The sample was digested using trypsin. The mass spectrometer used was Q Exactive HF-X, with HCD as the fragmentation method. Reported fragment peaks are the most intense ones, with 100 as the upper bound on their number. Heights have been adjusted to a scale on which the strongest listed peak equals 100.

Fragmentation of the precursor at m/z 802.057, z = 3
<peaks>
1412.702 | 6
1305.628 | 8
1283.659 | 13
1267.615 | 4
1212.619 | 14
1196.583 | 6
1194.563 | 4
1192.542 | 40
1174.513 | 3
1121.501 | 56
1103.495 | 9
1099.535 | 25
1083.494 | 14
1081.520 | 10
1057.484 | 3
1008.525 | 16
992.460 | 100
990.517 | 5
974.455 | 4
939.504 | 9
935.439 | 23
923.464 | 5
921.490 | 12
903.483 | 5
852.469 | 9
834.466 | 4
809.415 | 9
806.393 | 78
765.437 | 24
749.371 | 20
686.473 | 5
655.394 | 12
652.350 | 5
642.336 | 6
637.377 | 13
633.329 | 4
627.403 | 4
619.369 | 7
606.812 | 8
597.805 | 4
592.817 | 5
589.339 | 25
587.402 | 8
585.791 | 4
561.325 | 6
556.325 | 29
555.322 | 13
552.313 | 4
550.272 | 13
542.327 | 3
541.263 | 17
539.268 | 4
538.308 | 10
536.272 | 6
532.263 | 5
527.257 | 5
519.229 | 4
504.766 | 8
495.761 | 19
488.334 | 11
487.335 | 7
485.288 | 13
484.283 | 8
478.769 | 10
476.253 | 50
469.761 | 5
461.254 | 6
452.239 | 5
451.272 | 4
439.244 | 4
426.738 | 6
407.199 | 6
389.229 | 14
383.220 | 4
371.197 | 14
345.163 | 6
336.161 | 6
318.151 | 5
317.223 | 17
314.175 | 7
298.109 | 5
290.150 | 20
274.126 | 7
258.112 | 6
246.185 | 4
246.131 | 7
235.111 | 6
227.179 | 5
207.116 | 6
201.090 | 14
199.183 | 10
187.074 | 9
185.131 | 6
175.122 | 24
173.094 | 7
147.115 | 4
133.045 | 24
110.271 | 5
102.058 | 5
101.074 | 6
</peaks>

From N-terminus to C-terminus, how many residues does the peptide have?
22 residues.

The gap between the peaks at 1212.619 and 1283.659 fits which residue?
Measured gap 71.040 versus residue mass 71.037: a match to alanine (A).

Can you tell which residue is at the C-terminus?
Arginine, symbol R.

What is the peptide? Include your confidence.
IISHSVQSSC(+57.02)LAEGEGC(+57.02)LSVDR 0.99

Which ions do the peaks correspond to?
133.05 -> imm. C(cam), 173.09 -> internal-AE-CO, 175.12 -> y1, 185.13 -> internal-LA, 187.07 -> internal-EG, 199.18 -> a2, 201.09 -> internal-AE, 227.18 -> b2, 246.13 -> internal-C(+57.02)L-CO, 258.11 -> internal-AEG, 274.13 -> internal-C(+57.02)L, 290.15 -> y2, 314.18 -> internal-LAE, 345.16 -> internal-C(+57.02)LA, 371.20 -> internal-LAEG, 383.22 -> b7^2, 426.74 -> b8^2, 451.27 -> b4, 461.25 -> b9-H2O^2, 476.25 -> y4, 538.31 -> b5, 541.26 -> b10-H2O^2, 550.27 -> b10^2, 589.34 -> y5, 597.81 -> b11-H2O^2, 606.81 -> b11^2, 619.37 -> b6-H2O, 633.33 -> b12-H2O^2, 637.38 -> b6, 642.34 -> b12^2, 749.37 -> y6, 765.44 -> b7, 806.39 -> y7, 834.47 -> b8-H2O, 852.47 -> b8, 921.49 -> b9-H2O, 935.44 -> y8, 939.50 -> b9, 974.46 -> y9-H2O, 992.46 -> y9, 1081.52 -> b10-H2O, 1099.54 -> b10, 1103.50 -> y10-H2O, 1121.50 -> y10, 1192.54 -> y11, 1212.62 -> b11, 1283.66 -> b12, 1305.63 -> y12, 1412.70 -> b13

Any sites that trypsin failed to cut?
None present.